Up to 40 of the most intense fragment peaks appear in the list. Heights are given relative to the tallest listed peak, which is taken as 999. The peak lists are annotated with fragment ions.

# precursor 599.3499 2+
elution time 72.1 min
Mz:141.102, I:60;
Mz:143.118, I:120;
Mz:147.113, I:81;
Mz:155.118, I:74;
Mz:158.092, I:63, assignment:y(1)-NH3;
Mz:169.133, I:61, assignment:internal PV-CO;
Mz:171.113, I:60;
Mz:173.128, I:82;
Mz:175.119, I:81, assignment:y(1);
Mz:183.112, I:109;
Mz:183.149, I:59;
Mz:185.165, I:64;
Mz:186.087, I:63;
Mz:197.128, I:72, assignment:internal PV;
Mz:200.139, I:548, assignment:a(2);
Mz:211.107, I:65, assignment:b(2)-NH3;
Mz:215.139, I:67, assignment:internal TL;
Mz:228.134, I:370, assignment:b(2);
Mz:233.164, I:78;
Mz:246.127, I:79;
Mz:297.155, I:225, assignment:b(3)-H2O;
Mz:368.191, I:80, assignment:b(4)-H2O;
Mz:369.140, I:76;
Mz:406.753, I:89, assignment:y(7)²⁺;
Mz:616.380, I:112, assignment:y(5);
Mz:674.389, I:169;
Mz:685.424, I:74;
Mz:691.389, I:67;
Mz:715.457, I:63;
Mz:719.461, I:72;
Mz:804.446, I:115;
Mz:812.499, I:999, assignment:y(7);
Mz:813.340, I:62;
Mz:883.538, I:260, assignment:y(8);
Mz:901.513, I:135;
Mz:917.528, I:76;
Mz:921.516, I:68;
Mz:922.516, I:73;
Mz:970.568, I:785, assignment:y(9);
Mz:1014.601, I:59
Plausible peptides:
  NLSAPVTLNLR	0.99
PTMs: none
Calculated monoisotopic mass: 1196.6877 Da
Mass error: -2.1 ppm
Share of listed intensity explained: 66%
Bonds covered: 5 of 10
Source protein: Lysosomal alpha-mannosidase (MAN2B1, O00754)
Protein positions: 930-940
Taxon: Homo sapiens
Observed mass: 1196.685 Da
Residues the ladder does not order: N1-L2, P5-V6, T7-L10

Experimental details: The specimen is from Homo sapiens. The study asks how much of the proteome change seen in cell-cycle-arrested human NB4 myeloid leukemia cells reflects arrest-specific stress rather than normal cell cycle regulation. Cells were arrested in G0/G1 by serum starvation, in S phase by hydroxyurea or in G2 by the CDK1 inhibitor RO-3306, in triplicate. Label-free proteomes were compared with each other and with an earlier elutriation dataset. The sample: strain: NB4; material: cells; medium: RPMI-1640; method: label-free nanoLC-MS/MS, Q Exactive, Top10 HCD. Digestion: trypsin. Fragmentation: HCD.